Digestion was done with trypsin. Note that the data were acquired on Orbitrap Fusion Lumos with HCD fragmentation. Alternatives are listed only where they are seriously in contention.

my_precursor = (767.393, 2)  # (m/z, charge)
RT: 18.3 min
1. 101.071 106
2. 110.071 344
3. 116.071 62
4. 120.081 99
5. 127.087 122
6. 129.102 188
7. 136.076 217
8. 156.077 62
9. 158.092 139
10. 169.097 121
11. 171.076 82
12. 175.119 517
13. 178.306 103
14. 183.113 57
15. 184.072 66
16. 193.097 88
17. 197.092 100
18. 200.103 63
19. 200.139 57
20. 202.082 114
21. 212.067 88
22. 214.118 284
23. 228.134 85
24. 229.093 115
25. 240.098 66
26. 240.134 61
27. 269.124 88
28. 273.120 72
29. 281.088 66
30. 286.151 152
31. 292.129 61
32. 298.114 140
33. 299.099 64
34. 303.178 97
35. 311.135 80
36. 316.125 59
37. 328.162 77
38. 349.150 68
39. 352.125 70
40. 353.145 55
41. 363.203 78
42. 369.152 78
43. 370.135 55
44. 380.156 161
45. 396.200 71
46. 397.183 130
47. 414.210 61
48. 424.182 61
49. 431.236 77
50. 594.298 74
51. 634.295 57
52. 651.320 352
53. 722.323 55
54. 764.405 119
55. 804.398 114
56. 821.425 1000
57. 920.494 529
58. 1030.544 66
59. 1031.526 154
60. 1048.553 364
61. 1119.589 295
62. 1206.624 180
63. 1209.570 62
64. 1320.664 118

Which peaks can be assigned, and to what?
175.119: y1 +R
303.178: y2 +Q
431.236: y3 +Q
594.298: y4 +Y
651.320: y5 +G
764.405: y6 +L
821.425: y7 +G
920.494: y8 +V
1048.553: y9 +Q
1119.589: y10 +A
1206.624: y11 +S
1320.664: y12 +N
214.118: b2 +VN
328.162: b3 +N
158.092: y1-NH3
286.151: y2-NH3
414.210: y3-NH3
634.295: y5-NH3
804.398: y7-NH3
1031.526: y9-NH3
197.092: b2-NH3
311.135: b3-NH3
397.183: b4-H2O
184.072: int. NS-H2O
200.103: int. AQ
200.139: int. QV-CO
202.082: int. NS
228.134: int. QV
229.093: int. NN
273.120: int. NSA
292.129: int. YQ
298.114: int. NNS-H2O
316.125: int. NNS
349.150: int. GYQ
101.071: imm. Q
136.076: imm. Y

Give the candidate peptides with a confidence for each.
VNNSAQVGLGYQQR (confidence 0.99)